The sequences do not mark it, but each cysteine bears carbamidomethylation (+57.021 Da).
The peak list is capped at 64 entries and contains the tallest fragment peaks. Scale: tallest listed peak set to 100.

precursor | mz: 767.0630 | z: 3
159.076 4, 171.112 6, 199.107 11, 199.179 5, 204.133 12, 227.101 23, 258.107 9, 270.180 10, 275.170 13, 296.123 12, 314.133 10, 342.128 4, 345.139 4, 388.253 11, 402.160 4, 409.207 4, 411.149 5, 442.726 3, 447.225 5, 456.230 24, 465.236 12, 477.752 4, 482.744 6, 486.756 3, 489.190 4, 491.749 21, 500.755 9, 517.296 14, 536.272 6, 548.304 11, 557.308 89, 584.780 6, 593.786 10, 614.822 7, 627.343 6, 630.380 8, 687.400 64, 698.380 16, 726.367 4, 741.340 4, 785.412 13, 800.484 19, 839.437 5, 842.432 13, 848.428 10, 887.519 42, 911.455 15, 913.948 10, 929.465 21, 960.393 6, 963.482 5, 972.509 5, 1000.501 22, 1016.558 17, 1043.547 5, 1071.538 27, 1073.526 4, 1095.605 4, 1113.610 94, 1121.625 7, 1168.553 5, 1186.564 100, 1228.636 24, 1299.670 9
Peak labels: y2 +GK at 204.133 | y3 +A at 275.170 | y4 +L at 388.253 | y5 +E at 517.296 | y6 +I at 630.380 | y7 +G at 687.400 | y8 +I at 800.484 | y9 +S at 887.519 | y10 +E at 1016.558 | y11 +P at 1113.610 | y11^2 at 557.308 | y12 +D at 1228.636 | y12^2 at 614.822 | y13 +A at 1299.670 | b5 at 627.343 | b6 +A at 698.380 | b7 +S at 785.412 | b8 +G at 842.432 | b9 +S at 929.465 | b9^2 at 465.236 | b10 +A at 1000.501 | b10^2 at 500.755 | b11 +A at 1071.538 | b11^2 at 536.272 | b12 +D at 1186.564 | b12^2 at 593.786 | y11-H2O at 1095.605 | y11-H2O^2 at 548.304 | b9-H2O at 911.455 | b9-H2O^2 at 456.230 | b10-H2O^2 at 491.749 | b12-H2O at 1168.553 | b12-H2O^2 at 584.780 | b15-H2O^2 at 741.340 | a2 at 199.179 | a10 at 972.509 | a11 at 1043.547 | int. AS at 159.076 | int. IG at 171.112 | int. PE-CO at 199.107 | int. PE at 227.101 | int. AAD at 258.107 | int. PES-H2O at 296.123 | int. PES at 314.133 | int. DPE at 342.128 | int. EASG at 345.139
Suggested sequence: LIRDEASGSAADPESIGIELAGK 99%
Modified residues: none; Formula: C97H163N27O37; Mass error: -1.4 ppm; Share of listed intensity explained: 90%; Bond coverage: 17 of 22; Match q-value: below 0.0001; Residues the ladder does not order: L1-E5, G22-K23

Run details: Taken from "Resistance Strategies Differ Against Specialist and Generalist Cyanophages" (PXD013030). Experimental condition: organism: Synechococcus; treatment: cyanophage infection. The peptides come from proteins digested with trypsin. Acquisition details: instrument Q Exactive, fragmentation HCD.